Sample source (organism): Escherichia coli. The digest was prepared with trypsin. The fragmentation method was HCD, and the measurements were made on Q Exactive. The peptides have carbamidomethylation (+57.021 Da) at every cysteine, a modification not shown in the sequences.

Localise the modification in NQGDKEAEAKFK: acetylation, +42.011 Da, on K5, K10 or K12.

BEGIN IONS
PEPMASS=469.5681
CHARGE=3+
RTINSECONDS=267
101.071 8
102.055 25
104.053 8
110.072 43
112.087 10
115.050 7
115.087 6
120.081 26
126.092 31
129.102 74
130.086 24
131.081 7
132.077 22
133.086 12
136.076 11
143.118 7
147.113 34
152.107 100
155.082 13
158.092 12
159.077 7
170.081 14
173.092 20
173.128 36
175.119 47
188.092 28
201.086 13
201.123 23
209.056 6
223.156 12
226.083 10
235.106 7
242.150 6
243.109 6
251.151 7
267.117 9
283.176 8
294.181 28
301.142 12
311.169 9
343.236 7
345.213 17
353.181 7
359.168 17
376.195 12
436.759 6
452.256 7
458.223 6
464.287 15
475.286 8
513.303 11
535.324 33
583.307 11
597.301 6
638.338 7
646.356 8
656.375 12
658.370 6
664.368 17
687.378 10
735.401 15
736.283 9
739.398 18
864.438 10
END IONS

The ions y1 at 147.113 and y2 at 294.181 fit K10 and not K12. Localization to K10 is in line with y4 at 535.324, y5 at 664.368 and y6 at 735.401; localization to K5 is not. Position of the modification: K10. Written out: NQGDKEAEAK[Acetyl]FK.

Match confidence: probable, 90%
Ions assigned: {"immonium Q": 101.071, "immonium E": 102.055, "immonium F": 120.081, "immonium K(ac)-NH3": 126.092, "y1-H2O": 129.102, "y1-NH3": 130.086, "immonium K(ac)": 143.118, "y1": 147.113, "b2-NH3": 226.083, "b2": 243.109, "y2": 294.181, "KEAE internal": 458.223, "y3": 464.287, "y4": 535.324, "y5-H2O": 646.356, "y5": 664.368, "y6": 735.401}